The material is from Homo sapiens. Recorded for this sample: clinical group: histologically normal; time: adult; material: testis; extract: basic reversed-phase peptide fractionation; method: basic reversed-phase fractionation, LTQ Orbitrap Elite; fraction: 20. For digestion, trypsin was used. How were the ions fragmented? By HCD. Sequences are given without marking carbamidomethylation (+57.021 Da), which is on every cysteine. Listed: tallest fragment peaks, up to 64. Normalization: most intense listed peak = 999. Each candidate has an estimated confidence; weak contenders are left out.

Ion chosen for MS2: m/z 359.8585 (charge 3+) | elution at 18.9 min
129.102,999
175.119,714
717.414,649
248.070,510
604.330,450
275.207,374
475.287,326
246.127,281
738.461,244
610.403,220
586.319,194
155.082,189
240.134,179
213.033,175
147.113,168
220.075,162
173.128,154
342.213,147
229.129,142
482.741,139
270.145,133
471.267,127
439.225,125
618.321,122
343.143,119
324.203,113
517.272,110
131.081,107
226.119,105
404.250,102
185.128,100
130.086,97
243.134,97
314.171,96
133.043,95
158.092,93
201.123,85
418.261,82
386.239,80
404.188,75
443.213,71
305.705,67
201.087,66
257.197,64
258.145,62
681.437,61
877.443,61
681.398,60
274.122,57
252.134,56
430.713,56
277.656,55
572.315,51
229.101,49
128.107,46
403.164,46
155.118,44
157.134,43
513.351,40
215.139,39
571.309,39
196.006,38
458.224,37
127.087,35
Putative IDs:
  ISCLEAEKK	99%
Molecular formula: C45H80N12O16S
Precursor mass error: +0.1 ppm
Share of listed intensity explained: 47%
Cleavages seen: 8 of 8
From protein: Exocyst complex component 1 (EXOC1, Q9NV70)
Organism: Homo sapiens
Order not fixed by the main ion series: none
Peak identities: 129.10 y1-H2O, 717.41 y6, 604.33 y5, 275.21 y2, 475.29 y4, 586.32 y5-H2O, 147.11 y1, 173.13 a2, 482.74 y8 2+, 439.23 y7 2+, 343.14 b3-H2O, 404.25 y3, 130.09 y1-NH3, 314.17 internal LEA, 133.04 C(cam) immonium, 201.12 b2, 386.24 y3-H2O, 443.21 internal LEAE, 257.20 y2-H2O, 877.44 y7, 430.71 y7-NH3 2+, 403.16 internal CLE, 458.22 internal EAEK